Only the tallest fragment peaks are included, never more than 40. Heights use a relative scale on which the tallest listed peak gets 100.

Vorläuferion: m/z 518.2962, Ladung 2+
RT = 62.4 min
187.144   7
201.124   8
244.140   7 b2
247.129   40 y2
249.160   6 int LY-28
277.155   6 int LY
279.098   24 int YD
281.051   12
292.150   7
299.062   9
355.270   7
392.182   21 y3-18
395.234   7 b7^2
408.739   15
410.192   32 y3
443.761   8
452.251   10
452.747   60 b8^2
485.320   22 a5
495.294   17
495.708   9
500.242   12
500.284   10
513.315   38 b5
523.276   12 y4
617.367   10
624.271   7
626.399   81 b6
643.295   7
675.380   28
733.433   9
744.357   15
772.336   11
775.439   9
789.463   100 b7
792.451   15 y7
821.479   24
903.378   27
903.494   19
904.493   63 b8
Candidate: SRLGVLYDL
Chance of being right: 0.99
Other contenders: nothing close
Theoretical neutral mass: 1034.5760 Da; Precursor mass error: +1.7 ppm; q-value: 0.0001; Taxon: Homo sapiens

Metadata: The specimen is from Homo sapiens. Sample conditions: material: CD34-enriched hematopoietic progenitor cells from mobilized blood; clinical group: benign (no hematological malignancy); extract: HLA class I peptides (W6/32 immunoaffinity); method: nano-LC-MS/MS, Orbitrap Fusion Lumos, CID, positive. No protease was used to prepare these peptides. Frag. method: CID.